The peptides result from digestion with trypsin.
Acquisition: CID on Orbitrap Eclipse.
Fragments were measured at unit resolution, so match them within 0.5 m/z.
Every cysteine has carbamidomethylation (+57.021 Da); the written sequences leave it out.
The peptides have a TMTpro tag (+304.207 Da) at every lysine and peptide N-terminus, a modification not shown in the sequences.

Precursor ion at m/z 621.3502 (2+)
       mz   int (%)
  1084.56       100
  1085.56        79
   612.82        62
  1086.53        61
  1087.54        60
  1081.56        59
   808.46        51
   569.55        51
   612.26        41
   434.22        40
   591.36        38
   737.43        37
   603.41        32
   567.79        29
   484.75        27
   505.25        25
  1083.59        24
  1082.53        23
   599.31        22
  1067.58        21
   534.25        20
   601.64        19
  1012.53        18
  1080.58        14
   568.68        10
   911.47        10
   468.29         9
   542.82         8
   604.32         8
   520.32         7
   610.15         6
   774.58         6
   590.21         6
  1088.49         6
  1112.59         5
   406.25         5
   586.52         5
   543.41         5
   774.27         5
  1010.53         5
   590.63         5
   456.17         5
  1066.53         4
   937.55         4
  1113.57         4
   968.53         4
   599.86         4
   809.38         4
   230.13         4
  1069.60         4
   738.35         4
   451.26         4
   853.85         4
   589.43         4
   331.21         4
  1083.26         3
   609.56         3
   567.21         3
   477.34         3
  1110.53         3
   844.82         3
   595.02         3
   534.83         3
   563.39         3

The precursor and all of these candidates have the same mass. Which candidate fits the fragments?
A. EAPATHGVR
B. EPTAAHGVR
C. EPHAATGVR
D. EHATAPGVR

A, EAPATHGVR. Matched b and y ion counts: 14 for A, 12 for B, 9 for C and 10 for D.

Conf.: 99%
Peak identities:
331.21 → y3
406.25 → a1
434.22 → b1
451.26 → y4-NH3
468.29 → y4
477.34 → a2
484.75 → b7(2+)
505.25 → b2
534.25 → b8(2+)
612.82 → precursor-H2O(2+)
737.43 → y7
738.35 → y7+i
774.58 → b5
808.46 → y8
809.38 → y8+i
911.47 → b6
968.53 → b7
1067.58 → b8